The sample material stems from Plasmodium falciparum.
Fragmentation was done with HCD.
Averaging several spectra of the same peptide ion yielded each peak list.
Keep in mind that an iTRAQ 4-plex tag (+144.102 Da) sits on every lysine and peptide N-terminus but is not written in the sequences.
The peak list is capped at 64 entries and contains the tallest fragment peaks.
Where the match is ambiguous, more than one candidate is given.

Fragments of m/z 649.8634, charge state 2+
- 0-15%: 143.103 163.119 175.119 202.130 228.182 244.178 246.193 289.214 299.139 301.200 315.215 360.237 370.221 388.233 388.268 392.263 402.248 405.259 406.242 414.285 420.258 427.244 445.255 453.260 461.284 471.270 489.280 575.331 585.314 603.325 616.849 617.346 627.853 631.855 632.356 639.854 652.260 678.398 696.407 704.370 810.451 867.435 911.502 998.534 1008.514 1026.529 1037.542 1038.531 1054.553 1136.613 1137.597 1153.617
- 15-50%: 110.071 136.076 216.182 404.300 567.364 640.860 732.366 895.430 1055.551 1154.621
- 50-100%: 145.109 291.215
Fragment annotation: y1 291.215, y2 404.300, y3 567.364, y4 696.407, y5 810.451, y6 911.502, y7 998.534, y8 1055.551, b1 244.178, b2 301.200, b3 388.233, b4 489.280, b5 603.325, b6 732.366, b7 895.430, b8 1008.514, y4-H2O 678.398, y8-H2O 1037.542, y8-NH3 1038.531, b3-H2O 370.221, b4-H2O 471.270, b5-H2O 585.314, a1 216.182, a3 360.237, a4 461.284, a5 575.331, a6 704.370, a7 867.435, precursor-H2O²⁺ 640.860, immonium Y 136.076, intact tag 145.109
First choice: VGSTNEYIK (very high)
PTMs: only the fixed ones | Elemental formula: C52[13C]6H95N13[15N]2O18 | Matched intensity: 75% | Backbone bonds with an ion: 8 of 8 | Residues the ladder does not order: none